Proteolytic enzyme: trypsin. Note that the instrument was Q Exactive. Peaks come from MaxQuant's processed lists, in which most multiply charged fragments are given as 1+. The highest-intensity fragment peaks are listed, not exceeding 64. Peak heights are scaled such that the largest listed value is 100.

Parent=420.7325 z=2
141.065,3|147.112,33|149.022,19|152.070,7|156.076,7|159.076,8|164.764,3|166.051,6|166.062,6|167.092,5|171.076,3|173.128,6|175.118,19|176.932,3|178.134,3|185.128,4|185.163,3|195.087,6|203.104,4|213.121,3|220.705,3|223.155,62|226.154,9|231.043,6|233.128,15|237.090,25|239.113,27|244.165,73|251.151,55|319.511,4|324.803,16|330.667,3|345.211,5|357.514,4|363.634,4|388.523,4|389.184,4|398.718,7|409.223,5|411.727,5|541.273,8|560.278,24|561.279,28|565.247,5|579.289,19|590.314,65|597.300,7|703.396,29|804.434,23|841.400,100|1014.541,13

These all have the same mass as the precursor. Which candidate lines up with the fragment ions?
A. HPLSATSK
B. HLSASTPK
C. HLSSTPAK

Answer: B
Ion types: b and y; matched: 2 for A, 8 for B and 4 for C.

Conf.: 0.99
Peak assignments: int(SA-H2O) (141.07), y1 (147.11), int(SA) (159.08), a2 (223.16), y2-H2O (226.15), y2 (244.17), b2 (251.15), y3 (345.21), b4 (409.22), prec-H2O++ (411.73), b6-H2O (579.29), y6 (590.31), b6 (597.30), y7 (703.40)